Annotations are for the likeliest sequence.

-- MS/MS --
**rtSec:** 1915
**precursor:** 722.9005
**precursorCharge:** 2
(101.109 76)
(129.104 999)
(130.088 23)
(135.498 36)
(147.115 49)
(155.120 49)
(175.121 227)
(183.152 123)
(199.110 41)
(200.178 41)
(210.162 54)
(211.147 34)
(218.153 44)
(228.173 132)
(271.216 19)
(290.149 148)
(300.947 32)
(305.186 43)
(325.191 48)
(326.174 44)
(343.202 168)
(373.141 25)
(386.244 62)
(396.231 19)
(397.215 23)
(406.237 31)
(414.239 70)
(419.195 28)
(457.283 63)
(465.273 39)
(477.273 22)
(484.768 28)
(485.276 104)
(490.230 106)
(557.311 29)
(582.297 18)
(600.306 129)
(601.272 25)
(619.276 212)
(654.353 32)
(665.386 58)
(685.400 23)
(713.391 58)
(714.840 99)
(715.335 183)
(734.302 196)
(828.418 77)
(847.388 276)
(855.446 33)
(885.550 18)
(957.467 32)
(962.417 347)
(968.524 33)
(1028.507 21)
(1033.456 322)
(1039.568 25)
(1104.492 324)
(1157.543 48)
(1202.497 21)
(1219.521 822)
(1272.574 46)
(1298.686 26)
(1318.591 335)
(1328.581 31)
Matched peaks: 101.109 [imm. K], 129.104 [y1-H2O], 130.088 [y1-NH3], 147.115 [y1], 218.153 [y2], 305.186 [y3], 406.237 [y4], 477.273 [y5], 484.768 [b9++], 665.386 [y13++], 855.446 [b8], 885.550 [y9], 968.524 [b9], 1039.568 [b10], 1298.686 [b13]
Call: DSSNRPVVIATSAK - fairly high, 90%
Chemical formula: C60H105N19O22
Bond coverage: 8 of 13
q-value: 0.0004
Precursor neutral mass: 1443.786 Da
Order not fixed by the main ion series: S2-R5, P6-V8

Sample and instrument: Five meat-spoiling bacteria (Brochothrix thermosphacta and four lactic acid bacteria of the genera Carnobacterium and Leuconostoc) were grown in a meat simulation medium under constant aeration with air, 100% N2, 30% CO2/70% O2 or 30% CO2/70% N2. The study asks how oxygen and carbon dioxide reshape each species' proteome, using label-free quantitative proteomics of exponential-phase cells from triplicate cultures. Conditions of this sample: material: bacterial cells; medium: meat simulation medium; time: exponential growth phase. The proteins underwent trypsin digestion. Mass spectrometer: Q Exactive HF-X. Fragmentation method: HCD.